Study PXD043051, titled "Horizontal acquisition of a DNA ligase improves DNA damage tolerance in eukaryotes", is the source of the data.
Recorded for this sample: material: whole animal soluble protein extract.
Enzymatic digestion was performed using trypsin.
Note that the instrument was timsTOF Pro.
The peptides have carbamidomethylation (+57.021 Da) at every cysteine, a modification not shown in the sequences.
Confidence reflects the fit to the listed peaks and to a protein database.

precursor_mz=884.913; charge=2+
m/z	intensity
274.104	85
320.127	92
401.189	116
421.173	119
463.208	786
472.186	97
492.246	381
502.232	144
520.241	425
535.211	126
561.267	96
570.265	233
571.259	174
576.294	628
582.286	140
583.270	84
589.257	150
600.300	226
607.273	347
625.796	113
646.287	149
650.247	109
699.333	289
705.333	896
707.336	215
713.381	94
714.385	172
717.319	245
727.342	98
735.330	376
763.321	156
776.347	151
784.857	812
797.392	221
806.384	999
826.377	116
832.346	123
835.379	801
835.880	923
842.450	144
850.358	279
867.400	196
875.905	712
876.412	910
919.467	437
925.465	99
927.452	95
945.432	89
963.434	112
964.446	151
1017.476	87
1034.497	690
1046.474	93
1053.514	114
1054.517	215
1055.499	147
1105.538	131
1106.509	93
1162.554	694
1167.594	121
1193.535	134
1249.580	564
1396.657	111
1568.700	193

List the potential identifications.
VTN[Deamidated]GFSGADLTEICQR - near certain

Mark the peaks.
y6	806.38
y15^2 13C	835.88
p-H2O^2 13C	876.41
y5	705.33
y14^2	784.86
y15^2	835.38
y3	463.21
p-H2O^2	875.91
y10	1162.55
y8	1034.50
y4	576.29
y11	1249.58
y7	919.47
b5	520.24
a5	492.25
b8	735.33
b6	607.27
b9	850.36
b8-H2O	717.32
a8	707.34
y14	1568.70
y14-NH3^2	776.35
b6-H2O	589.26
b7-H2O	646.29
b5-H2O	502.23
b12	1193.54
y9	1105.54
b9-H2O	832.35
internal-TN[Deamidated]GF	421.17
y15-H2O^2	826.38
b10	963.43
y12	1396.66
y13^2	727.34
b11-H2O	1046.47
internal-N[Deamidated]GF	320.13
b10-H2O	945.43
y8-NH3	1017.48
internal-TN[Deamidated]G	274.10

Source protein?
vesicle-fusing ATPase (EDS130_LOCUS13167, A0A814EAR9, Adineta ricciae), residues 679 to 694 (other genes whose proteins hold it: 2).

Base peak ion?
The signal at m/z 806.384 corresponds to y6, namely the last 6 residues (TEICQR), charge 1+.

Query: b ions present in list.
b5, b6, b8, b9, b10 and b12.

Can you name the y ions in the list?
y3, y4, y5, y6, y7, y8, y9, y10, y11, y12, y13, y14 and y15.